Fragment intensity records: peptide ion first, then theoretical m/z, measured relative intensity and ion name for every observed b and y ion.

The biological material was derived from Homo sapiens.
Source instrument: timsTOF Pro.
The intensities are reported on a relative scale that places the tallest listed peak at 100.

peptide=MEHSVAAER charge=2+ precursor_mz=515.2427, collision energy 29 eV
375.199 100 y3
398.149 78 b3
632.336 49 y6
769.395 81 y7
898.438 79 y8

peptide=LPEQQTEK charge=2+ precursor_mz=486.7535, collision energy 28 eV
377.203 64 y3
505.262 100 y4
596.304 34 b5
633.320 62 y5
762.363 97 y6
826.394 26 b7
859.416 42 y7

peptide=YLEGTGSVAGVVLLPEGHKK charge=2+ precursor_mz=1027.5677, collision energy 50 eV
277.155 64 b2
406.197 100 b3
412.267 38 y3
469.288 58 y4
564.266 32 b5
598.331 40 y5
621.288 30 b6
695.383 31 y6
708.320 33 b7
807.388 35 b8
808.468 32 y7
878.425 42 b9
921.552 33 y8
935.447 40 b10
1020.620 64 y9
1034.515 35 b11
1119.688 42 y10
1133.584 18 b12
1176.710 56 y11
1246.668 10 b13
1247.747 32 y12
1346.815 18 y13
1359.752 24 b14
1433.848 5 y14

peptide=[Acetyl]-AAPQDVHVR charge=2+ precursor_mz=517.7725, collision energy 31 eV
274.187 34 y2
282.145 44 b3
411.246 42 y3
510.315 27 y4
525.230 33 b5
625.342 85 y5
753.400 100 y6
761.358 3 b7
850.453 42 y7